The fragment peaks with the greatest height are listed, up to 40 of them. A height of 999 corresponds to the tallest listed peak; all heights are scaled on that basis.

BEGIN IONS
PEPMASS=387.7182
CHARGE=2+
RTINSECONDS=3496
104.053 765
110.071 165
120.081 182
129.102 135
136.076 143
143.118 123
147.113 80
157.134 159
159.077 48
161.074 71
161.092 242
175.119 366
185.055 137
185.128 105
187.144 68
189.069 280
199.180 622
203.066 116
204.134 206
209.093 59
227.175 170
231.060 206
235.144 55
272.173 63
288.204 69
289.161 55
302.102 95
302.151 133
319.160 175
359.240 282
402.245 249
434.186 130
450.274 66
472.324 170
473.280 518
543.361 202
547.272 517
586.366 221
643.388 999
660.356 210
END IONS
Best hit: MGLALNR (0.99)
Mods: none
Molecular formula: C32H59N11O9S
Monoisotopic mass: 773.4218 Da
Precursor error: +0.1 ppm
Observed mass: 773.422 Da
Peak assignments: 175.119 = y1, 289.161 = y2, 402.245 = y3, 473.280 = y4, 586.366 = y5, 643.388 = y6, 189.069 = b2, 302.151 = b3, 161.074 = a2, 157.134 = internal LA-CO, 185.128 = internal LA, 104.053 = immonium M

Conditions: The protease here was trypsin. Instrument: Orbitrap Exploris 480, HCD.